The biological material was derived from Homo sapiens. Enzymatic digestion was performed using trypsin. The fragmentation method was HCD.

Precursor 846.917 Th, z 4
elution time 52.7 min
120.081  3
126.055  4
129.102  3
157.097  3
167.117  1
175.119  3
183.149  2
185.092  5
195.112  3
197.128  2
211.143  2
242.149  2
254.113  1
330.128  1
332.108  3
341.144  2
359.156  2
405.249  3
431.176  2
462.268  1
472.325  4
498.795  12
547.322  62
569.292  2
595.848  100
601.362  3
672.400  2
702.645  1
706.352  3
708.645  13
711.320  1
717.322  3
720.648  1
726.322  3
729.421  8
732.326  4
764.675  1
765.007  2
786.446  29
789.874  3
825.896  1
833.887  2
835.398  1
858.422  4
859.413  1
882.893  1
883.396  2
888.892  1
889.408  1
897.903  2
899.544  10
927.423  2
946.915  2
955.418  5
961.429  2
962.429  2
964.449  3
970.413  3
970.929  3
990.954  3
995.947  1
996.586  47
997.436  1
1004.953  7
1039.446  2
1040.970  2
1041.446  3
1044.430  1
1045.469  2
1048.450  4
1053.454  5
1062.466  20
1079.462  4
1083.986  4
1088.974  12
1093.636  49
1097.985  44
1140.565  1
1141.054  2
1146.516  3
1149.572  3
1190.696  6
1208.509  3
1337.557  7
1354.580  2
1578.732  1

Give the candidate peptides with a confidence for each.
SPSSPIHEEDEEKLSEDVDAPPPLGGAELALR
ID confidence: 99%

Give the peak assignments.
157.097 is a_2; 167.117 is int. PP-CO; 175.119 is y_1; 183.149 is int. PI-CO; 185.092 is b_2; 195.112 is int. PP; 211.143 is int. PI; 254.113 is b_3-H2O; 330.128 is int. DVD; 332.108 is int. SED; 341.144 is b_4-H2O; 359.156 is b_4; 405.249 is int. PPPL; 431.176 is int. SEDV; 462.268 is int. PPPLG; 472.325 is y_4; 498.795 is y_10 2+; 547.322 is y_11 2+; 569.292 is b_6; 595.848 is y_12 2+; 601.362 is y_5; 672.400 is y_6; 706.352 is b_7; 708.645 is b_19 3+; 729.421 is y_7; 732.326 is b_20 3+; 764.675 is b_21 3+; 765.007 is b_21 3+ isotope; 786.446 is y_8; 789.874 is b_14 2+; 835.398 is b_8; 888.892 is b_16-H2O 2+; 897.903 is b_16 2+; 946.915 is b_17-NH3 2+; 955.418 is b_17 2+; 964.449 is b_9; 995.947 is b_18-H2O 2+; 996.586 is y_10; 1004.953 is b_18 2+; 1053.454 is b_19-H2O 2+; 1062.466 is b_19 2+; 1079.462 is b_10; 1088.974 is b_20-H2O 2+; 1093.636 is y_11; 1097.985 is b_20 2+; 1146.516 is b_21 2+; 1190.696 is y_12; 1208.509 is b_11; 1337.557 is b_12; 1578.732 is b_14